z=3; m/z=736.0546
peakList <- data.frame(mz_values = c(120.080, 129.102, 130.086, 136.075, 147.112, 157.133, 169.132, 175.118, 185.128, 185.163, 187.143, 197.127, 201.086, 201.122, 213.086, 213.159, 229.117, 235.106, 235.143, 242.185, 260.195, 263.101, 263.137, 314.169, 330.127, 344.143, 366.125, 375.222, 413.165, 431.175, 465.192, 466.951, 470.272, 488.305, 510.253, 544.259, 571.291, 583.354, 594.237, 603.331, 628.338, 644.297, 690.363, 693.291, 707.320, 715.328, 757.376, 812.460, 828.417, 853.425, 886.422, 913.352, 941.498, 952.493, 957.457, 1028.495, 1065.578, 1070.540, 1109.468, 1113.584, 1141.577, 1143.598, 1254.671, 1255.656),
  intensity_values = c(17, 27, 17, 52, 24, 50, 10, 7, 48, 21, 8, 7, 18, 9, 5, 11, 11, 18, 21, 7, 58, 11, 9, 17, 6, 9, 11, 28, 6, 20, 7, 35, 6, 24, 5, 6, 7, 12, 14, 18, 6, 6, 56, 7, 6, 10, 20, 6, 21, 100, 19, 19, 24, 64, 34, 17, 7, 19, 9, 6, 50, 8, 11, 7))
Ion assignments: 147.11 [y1 +K], 260.20 [y2 +L], 375.22 [y3 +D], 488.31 [y4 +I], 603.33 [y5 +D], 690.36 [y6 +S], 853.43 [y7 +Y], 952.49 [y8 +V], 1065.58 [y9 +I], 941.50 [b9], 1070.54 [b10 +E], 1141.58 [b11 +A], 571.29 [b11(2+)], 129.10 [y1-H2O], 130.09 [y1-NH3], 242.19 [y2-H2O], 157.13 [internal LA-CO], 185.13 [internal LA], 185.16 [internal VL-CO], 201.09 [internal EA], 201.12 [internal DI-CO], 213.16 [internal VL], 229.12 [internal DI], 235.14 [internal VY-CO], 263.14 [internal VY], 314.17 [internal EAI], 330.13 [internal EEA], 344.14 [internal DID], 366.13 [internal YSD], 431.18 [internal TEEA], 465.19 [internal VYSD], 136.08 [imm(Y)]
Putative peptide: [Acetyl]-EVLAKAGTEEAIVYSDIDLK [probable, 90%]
Monoisotopic mass: 2205.1416 Da | Species: Homo sapiens | Observed mass: 2205.142 Da

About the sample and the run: The material is from Homo sapiens. Fragmentation type: HCD.